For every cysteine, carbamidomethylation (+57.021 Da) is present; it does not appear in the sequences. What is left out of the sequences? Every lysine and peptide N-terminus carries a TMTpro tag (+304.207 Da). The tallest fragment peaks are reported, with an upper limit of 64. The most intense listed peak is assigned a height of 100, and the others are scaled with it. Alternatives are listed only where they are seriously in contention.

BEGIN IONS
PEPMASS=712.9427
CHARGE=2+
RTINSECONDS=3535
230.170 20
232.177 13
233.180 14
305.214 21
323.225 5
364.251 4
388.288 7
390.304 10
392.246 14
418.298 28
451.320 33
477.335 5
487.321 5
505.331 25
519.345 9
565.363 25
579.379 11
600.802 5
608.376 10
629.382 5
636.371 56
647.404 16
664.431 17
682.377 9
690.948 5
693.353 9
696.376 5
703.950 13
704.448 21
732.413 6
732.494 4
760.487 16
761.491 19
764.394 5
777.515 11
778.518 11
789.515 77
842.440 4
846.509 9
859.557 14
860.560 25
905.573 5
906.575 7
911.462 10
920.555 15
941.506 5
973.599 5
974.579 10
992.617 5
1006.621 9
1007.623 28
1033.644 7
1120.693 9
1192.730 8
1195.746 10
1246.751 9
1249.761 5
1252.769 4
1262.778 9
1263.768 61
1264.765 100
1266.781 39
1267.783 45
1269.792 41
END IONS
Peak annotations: 305.214 [intact tag], 364.251 [a1], 392.246 [b1], 451.320 [y1], 477.335 [a2], 487.321 [b2-H2O], 505.331 [b2], 579.379 [y2], 608.376 [a3], 636.371 [b3], 789.515 [y4], 846.509 [b5], 920.555 [y5], 1033.644 [y6]
Plausible peptides:
- SLMPLQK [0.95]
PTMs: only the fixed ones
Formula: C52[13C]14H115N11[15N]4O16S
Theoretical neutral mass: 1423.8718 Da
Error: -0.7 ppm
Intensity explained: 28%
Bonds covered: 5 of 6
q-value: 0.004
Peptide ends: one end was not made by the enzyme
Stretches of unproven order: P4-L5

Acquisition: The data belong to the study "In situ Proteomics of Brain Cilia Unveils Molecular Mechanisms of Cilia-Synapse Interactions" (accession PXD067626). organism=Mus musculus. Proteins were cut into peptides with trypsin. Fragmentation type: HCD.